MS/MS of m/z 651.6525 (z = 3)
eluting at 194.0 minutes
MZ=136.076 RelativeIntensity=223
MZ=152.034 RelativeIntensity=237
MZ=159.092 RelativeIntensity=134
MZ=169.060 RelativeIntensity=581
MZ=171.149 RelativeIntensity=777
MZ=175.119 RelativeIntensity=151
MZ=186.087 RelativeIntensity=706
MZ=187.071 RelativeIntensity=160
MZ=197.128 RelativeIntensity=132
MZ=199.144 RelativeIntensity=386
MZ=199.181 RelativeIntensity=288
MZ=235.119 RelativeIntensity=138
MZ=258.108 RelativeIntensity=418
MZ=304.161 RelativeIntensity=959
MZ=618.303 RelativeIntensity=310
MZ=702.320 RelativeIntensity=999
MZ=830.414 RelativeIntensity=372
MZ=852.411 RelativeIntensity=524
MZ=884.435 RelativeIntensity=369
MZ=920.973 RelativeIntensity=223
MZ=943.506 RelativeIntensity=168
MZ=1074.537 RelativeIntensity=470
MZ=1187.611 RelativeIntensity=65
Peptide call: GQSSGMAFIMLKPWDER, 0.99
Mods: none
Elemental formula: C86H133N23O25S2
Theoretical neutral mass: 1951.9284 Da
Protein: Probable efflux pump membrane transporter TtgB (ttgB, Q88N31)
Location: 621-637
Protein's organism: Pseudomonas putida
Observed mass: 1951.936 Da
Order taken from the database: G1-Q2, S3-F8, P13-D15
Peaks accounted for:
m/z 175.119: y1
m/z 304.161: y2
m/z 702.320: y5
m/z 830.414: y6
m/z 943.506: y7
m/z 1074.537: y8
m/z 1187.611: y9
m/z 884.435: y15^2
m/z 186.087: b2
m/z 169.060: b2-17
m/z 159.092: immonium W

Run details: The sample is from Pseudomonas putida KT2440. The sample: strain: PaW85 (KT2440 isogenic); material: whole cells; genotype: wild type; medium: M9 glucose + casamino acids; time: mid-log phase. Digestion enzyme: trypsin. The instrument in this experiment was LTQ Orbitrap XL.